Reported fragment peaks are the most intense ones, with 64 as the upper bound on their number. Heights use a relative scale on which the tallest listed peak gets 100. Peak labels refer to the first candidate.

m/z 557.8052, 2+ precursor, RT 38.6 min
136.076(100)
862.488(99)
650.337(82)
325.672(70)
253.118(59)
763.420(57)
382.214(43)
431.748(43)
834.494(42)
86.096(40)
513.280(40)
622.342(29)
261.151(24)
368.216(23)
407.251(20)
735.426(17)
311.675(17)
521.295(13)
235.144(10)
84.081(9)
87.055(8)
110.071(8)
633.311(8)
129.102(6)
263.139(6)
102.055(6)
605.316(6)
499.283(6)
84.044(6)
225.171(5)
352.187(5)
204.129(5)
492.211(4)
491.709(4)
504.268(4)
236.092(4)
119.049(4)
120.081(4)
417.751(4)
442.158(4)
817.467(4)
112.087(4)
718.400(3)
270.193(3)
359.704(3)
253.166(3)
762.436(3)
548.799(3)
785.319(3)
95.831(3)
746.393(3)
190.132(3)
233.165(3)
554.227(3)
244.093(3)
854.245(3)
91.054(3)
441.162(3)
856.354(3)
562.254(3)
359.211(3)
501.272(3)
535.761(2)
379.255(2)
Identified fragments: y2 = 253.118, y3 = 352.187, b2 = 270.193, b3 = 407.251, b4 = 521.295, b4++ = 261.151, b5 = 650.337, b5++ = 325.672, b6 = 763.420, b6++ = 382.214, b7 = 862.488, b7++ = 431.748, b8++ = 513.280, b2-NH3 = 253.166, b4-NH3 = 504.268, b5-NH3 = 633.311, b6-NH3 = 746.393, a3 = 379.255, a5 = 622.342, a6 = 735.426, a7 = 834.494, precursor-H2O++ = 548.799, int(VY-CO) = 235.144, int(NE) = 244.093, int(VY) = 263.139, E-H2O immonium = 84.044, L/I immonium = 86.096, N immonium = 87.055, E immonium = 102.055, H immonium = 110.071, R-NH3 immonium = 112.087, Y immonium = 136.076
Putative peptide: RLHNEIVYA
Estimated confidence: confident, 99%
Formula: C50H79N15O14
Monoisotopic mass: 1113.5931 Da
Precursor mass error: +2.5 ppm
Share of listed intensity explained: 85%
Cleavages seen: 7 of 8
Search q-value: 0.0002
Organism: Homo sapiens
Measured neutral mass: 1113.596 Da
Order not fixed by the main ion series: R1-L2

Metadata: The sample under study is from Homo sapiens. Sample details: run type: fraction series; strain: SK-N-MC expressing HLA-A*02:01; material: cells; health: Ewing sarcoma; treatment: interferon gamma; dose: 100 IU/mL; time: 24 h; extract: HLA class I peptides (bb7.2 immunoprecipitation); fraction: 6. Undigested sample; no protease applied. Acquired on Orbitrap Fusion with HCD.